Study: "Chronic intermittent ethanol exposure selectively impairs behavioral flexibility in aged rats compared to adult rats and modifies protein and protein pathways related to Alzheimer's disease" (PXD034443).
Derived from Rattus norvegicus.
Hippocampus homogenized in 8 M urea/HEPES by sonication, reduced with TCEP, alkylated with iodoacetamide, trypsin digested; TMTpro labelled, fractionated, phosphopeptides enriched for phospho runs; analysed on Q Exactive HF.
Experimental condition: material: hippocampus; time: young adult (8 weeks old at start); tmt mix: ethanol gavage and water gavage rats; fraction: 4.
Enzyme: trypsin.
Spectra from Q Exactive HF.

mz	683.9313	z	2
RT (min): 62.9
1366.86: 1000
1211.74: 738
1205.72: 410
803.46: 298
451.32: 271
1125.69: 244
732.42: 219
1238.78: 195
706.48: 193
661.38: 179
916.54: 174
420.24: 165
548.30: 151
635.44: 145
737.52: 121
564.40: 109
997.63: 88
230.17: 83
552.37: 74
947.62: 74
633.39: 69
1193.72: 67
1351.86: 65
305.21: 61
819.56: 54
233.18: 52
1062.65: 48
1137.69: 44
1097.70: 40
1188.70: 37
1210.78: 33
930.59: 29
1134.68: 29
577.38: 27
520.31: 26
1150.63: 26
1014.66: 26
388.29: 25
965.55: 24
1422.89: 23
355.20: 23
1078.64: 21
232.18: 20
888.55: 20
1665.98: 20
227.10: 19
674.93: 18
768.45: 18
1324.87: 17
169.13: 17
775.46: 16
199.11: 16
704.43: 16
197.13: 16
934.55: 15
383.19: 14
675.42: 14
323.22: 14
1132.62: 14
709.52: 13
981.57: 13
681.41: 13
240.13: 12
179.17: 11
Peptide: [TMTpro]-DQIAAIK[TMTpro]
Probability: 0.99
Chemical formula: C49[13C]14H109N11[15N]4O17
Calculated monoisotopic mass: 1365.8477 Da
Mass error: +0.3 ppm
Explained intensity: 54%
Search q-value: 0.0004
Source protein: Inactive dipeptidyl peptidase 10 (Dpp10, Q6Q629)
Taxon: Rattus norvegicus
Residues whose order the peaks leave open: none
Labelled peaks: 305.21 -> cleaved tag | 420.24 -> b1 | 451.32 -> y1 | 520.31 -> a2 | 548.30 -> b2 | 564.40 -> y2 | 633.39 -> a3 | 635.44 -> y3 | 661.38 -> b3 | 674.93 -> p-H2O++ | 675.42 -> p-NH3++ | 704.43 -> a4 | 706.48 -> y4 | 732.42 -> b4 | 775.46 -> a5 | 803.46 -> b5 | 819.56 -> y5 | 888.55 -> a6 | 916.54 -> b6 | 930.59 -> y6-NH3 | 947.62 -> y6 | 1366.86 -> p